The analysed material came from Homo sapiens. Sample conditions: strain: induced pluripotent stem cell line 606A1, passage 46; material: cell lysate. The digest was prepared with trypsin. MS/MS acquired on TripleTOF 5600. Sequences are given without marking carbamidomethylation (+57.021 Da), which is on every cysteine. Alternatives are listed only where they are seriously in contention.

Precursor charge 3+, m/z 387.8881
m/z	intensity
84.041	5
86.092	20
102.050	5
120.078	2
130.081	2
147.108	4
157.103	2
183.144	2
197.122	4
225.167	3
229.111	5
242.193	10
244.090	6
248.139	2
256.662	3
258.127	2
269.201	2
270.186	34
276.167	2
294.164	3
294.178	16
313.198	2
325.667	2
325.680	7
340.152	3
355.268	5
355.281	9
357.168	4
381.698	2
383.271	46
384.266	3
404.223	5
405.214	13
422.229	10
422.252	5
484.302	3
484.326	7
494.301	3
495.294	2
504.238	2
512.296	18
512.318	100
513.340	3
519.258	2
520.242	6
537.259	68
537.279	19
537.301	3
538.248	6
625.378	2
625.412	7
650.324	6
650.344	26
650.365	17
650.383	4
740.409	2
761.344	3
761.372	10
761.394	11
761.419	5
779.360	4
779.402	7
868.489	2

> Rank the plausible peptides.
RILELDQFK (very high, 99%)

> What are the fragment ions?
  120.078 immonium F
  242.193 a2
  244.090 DQ internal
  256.662 b4++
  294.178 y2
  325.680 y5++
  355.281 a3
  383.271 b3
  405.214 y3-NH3
  494.301 b4-H2O
  495.294 b4-NH3
  512.318 b4
  519.258 y4-H2O
  520.242 y4-NH3
  537.259 y4
  625.412 b5
  650.344 y5
  761.394 y6-H2O
  779.402 y6
  868.489 b7